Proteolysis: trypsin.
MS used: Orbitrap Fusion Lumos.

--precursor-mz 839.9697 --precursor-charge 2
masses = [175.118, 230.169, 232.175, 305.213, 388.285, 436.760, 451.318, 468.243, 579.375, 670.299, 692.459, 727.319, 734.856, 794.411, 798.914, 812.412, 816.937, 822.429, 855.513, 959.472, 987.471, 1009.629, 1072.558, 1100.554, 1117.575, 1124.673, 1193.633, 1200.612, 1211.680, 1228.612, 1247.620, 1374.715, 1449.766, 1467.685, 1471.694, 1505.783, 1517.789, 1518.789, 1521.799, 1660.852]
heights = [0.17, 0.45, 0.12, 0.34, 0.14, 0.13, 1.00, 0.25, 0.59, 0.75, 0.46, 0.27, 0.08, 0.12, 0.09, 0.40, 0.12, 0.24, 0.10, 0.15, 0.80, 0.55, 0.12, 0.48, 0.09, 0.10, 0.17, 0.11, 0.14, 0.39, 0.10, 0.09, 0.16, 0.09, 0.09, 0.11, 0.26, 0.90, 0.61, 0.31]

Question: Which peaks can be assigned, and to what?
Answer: 305.213 whole tag | 451.318 y1 | 468.243 b1 | 579.375 y2 | 670.299 b3 | 692.459 y3 | 727.319 b4 | 959.472 a6 | 987.471 b6 | 1009.629 y6 | 1072.558 a7 | 1100.554 b7 | 1200.612 a8 | 1211.680 y8 | 1228.612 b8

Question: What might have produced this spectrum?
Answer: (tmtpro)-M(diox)SDGLFLQK(tmtpro)
Probability: 0.90

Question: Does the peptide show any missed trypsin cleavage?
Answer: The peptide contains none.

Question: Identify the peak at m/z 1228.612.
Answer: It is b8 at m/z 1228.612: the first 8 residues (MSDGLFLQ), charge 1+.

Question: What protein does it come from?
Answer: Isocitrate dehydrogenase [NAD] subunit alpha, mitochondrial (Idh3a, Q9D6R2), residues 206 to 214.